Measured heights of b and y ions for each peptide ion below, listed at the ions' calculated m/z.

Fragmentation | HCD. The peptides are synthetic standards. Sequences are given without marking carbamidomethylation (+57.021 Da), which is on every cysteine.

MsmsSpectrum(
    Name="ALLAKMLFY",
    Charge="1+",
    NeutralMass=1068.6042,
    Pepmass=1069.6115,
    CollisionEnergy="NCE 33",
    data=[(888.538,245,"b8"),(772.406,71,"y6"),(741.469,526,"b7"),(701.369,178,"y5"),(628.385,999,"b6"),(497.345,188,"b5"),(369.250,476,"b4"),(329.150,61,"y2"),(298.213,897,"b3"),(185.128,356,"b2")]
)

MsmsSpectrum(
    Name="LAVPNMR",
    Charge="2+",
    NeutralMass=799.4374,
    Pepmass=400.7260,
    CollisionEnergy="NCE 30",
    data=[(687.361,155,"y6"),(616.324,190,"y5"),(517.255,999,"y4"),(420.202,43,"y3"),(308.665,19,"y5^2+"),(306.159,12,"y2"),(284.197,22,"b3"),(259.131,131,"y4^2+"),(185.128,311,"b2"),(175.119,51,"y1")]
)

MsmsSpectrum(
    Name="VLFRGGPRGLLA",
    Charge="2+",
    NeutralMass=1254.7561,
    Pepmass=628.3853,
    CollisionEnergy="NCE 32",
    data=[(740.441,999,"y8"),(683.420,122,"y7"),(630.372,123,"b6"),(626.398,89,"y6"),(583.861,942,"b11^2+"),(527.319,230,"b10^2+"),(522.309,181,"y10^2+"),(516.329,329,"b4"),(470.777,94,"b9^2+"),(448.775,142,"y9^2+"),(442.267,850,"b8^2+"),(213.160,619,"b2"),(203.139,514,"y2")]
)

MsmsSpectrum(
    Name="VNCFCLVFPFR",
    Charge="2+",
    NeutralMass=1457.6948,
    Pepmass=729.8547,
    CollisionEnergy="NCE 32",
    data=[(1359.634,47,"y10"),(1245.591,379,"y9"),(1085.560,571,"y8"),(938.492,843,"y7"),(893.401,11,"b7"),(794.332,52,"b6"),(778.461,469,"y6"),(681.248,26,"b5"),(665.377,581,"y5"),(623.299,12,"y9^2+"),(566.309,999,"y4"),(543.284,5,"y8^2+"),(521.218,38,"b4"),(469.749,12,"y7^2+"),(419.240,813,"y3"),(374.149,311,"b3"),(322.187,39,"y2"),(214.119,301,"b2"),(175.119,154,"y1")]
)

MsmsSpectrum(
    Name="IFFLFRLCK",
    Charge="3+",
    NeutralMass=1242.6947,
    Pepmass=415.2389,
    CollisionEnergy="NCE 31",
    data=[(983.549,201,"y7"),(836.481,999,"y6"),(723.397,954,"y5"),(576.329,113,"y4"),(565.813,225,"y8^2+"),(549.302,28,"b8^2+"),(492.278,525,"y7^2+"),(420.228,34,"y3"),(418.744,298,"y6^2+"),(362.202,69,"y5^2+"),(307.143,134,"y2"),(261.160,165,"b2"),(147.113,150,"y1")]
)

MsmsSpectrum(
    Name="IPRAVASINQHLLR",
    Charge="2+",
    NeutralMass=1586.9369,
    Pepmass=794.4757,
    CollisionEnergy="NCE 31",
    data=[(1413.833,543,"b13"),(1221.706,857,"y11"),(1150.669,315,"y10"),(1051.601,709,"y9"),(1050.605,338,"b10"),(980.564,296,"y8"),(922.547,151,"b9"),(893.532,144,"y7"),(808.504,169,"b8"),(780.448,279,"y6"),(737.934,869,"y13^2+"),(707.420,380,"b13^2+"),(689.407,860,"y12^2+"),(666.405,124,"y5"),(650.878,693,"b12^2+"),(594.336,811,"b11^2+"),(538.346,148,"y4"),(367.245,380,"b3"),(288.203,162,"y2"),(175.119,999,"y1")]
)

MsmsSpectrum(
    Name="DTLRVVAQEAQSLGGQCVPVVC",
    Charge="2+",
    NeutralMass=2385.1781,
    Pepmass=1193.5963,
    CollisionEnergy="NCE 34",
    data=[(1912.955,166,"b18"),(1813.886,105,"b17"),(1653.855,182,"b16"),(1411.754,269,"b13"),(1298.670,148,"b12"),(1211.638,228,"b11"),(1083.579,181,"b10"),(1012.542,182,"b9"),(907.447,96,"b17^2+"),(883.500,179,"b8"),(755.441,183,"b7"),(684.404,163,"b6"),(649.839,65,"b12^2+"),(606.323,69,"b11^2+"),(474.238,999,"y4"),(278.117,859,"y2"),(179.048,533,"y1")]
)

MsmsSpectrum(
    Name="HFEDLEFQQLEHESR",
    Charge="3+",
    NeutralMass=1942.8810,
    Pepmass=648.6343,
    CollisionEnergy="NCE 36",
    data=[(1302.607,61,"y10"),(1173.565,165,"y9"),(1046.458,139,"b8"),(1026.496,224,"y8"),(918.399,178,"b7"),(898.438,457,"y7"),(771.331,999,"b6"),(770.379,685,"y6"),(657.295,635,"y5"),(642.288,442,"b5"),(529.204,419,"b4"),(528.253,659,"y4"),(414.177,132,"b3"),(391.194,235,"y3"),(285.135,557,"b2"),(264.630,171,"y4^2+"),(262.151,571,"y2"),(175.119,186,"y1")]
)

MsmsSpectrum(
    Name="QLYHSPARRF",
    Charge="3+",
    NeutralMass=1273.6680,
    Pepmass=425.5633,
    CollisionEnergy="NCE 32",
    data=[(733.410,31,"y6"),(646.378,46,"y5"),(573.812,237,"y9^2+"),(517.270,999,"y8^2+"),(435.738,649,"y7^2+"),(405.213,33,"b3"),(367.209,554,"y6^2+"),(323.693,81,"y5^2+"),(322.187,19,"y2"),(242.150,21,"b2"),(166.086,102,"y1")]
)

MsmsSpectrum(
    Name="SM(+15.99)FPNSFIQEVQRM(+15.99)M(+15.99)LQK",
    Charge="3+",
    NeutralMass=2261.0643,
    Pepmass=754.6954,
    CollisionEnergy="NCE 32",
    data=[(1322.656,63,"y10"),(1014.506,171,"y16^2+"),(966.486,73,"y7"),(940.971,437,"y15^2+"),(892.445,124,"y14^2+"),(835.424,114,"y13^2+"),(791.908,41,"y12^2+"),(718.373,113,"y11^2+"),(535.291,35,"y4"),(388.255,50,"y3"),(382.143,164,"b3"),(275.171,64,"y2"),(235.075,999,"b2"),(147.113,348,"y1")]
)

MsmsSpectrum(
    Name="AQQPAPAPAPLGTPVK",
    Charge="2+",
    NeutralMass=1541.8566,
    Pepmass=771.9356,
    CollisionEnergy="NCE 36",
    data=[(1215.710,661,"y13"),(1118.657,177,"y12"),(1047.620,757,"y11"),(950.567,103,"y10"),(879.530,999,"y9"),(782.477,113,"y8"),(711.440,860,"y7"),(614.387,65,"y6"),(524.313,52,"y11^2+"),(501.303,123,"y5"),(444.282,75,"y4"),(440.269,188,"y9^2+"),(343.234,343,"y3"),(328.162,266,"b3"),(200.103,961,"b2"),(147.113,127,"y1")]
)